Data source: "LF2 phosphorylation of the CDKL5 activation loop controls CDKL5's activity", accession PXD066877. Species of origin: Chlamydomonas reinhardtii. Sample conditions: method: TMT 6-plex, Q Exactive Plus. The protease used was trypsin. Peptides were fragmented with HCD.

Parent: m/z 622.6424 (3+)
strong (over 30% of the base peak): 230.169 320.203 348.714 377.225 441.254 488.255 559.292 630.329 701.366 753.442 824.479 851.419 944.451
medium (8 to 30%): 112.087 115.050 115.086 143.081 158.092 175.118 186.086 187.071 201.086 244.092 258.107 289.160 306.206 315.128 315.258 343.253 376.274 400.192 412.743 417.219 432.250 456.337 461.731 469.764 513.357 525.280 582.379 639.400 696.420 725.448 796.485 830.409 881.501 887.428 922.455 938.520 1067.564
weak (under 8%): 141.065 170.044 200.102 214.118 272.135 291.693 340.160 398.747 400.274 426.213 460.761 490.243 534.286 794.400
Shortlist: {"[TMT6plex]-LLGS[Phospho]GGGAGGEAAAAQGGR": "firm"}
Mass error: +3.1 ppm; Backbone bonds with an ion: 15 of 18; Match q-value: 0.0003; Protein: C2 domain-containing protein (CHLRE_06g254850v5, A0A2K3DM86); Residues whose order the peaks leave open: S4-G6
What each peak is: y1 at 175.118 | y3 at 289.160 | y4 at 417.219 | y5 at 488.255 | y6 at 559.292 | y7 at 630.329 | y8 at 701.366 | y9 at 830.409 | y10 at 887.428 | y11 at 944.451 | b1 at 343.253 | b2 at 456.337 | b3 at 513.357 | b6 at 794.400 | b7 at 851.419 | b8 at 922.455 | y1-NH3 at 158.092 | y3-NH3 at 272.135 | y4-NH3 at 400.192 | b4-H3PO4 at 582.379 | b5-H3PO4 at 639.400 | b6-H3PO4 at 696.420 | b7-H3PO4 at 753.442 | b8-H3PO4 at 824.479 | b9-H3PO4 at 881.501 | b10-H3PO4 at 938.520 | b11-H3PO4 at 1067.564 | a1 at 315.258 | internal GG at 115.050 | internal AA-CO at 115.086 | internal AA at 143.081 | internal QG at 186.086 | internal GE at 187.071 | internal AQ at 200.102 | internal EA at 201.086 | internal AAA at 214.118 | internal GGE at 244.092 | internal GEA at 258.107 | internal AGGE at 315.128 | R-NH3 immonium at 112.087 | intact tag at 230.169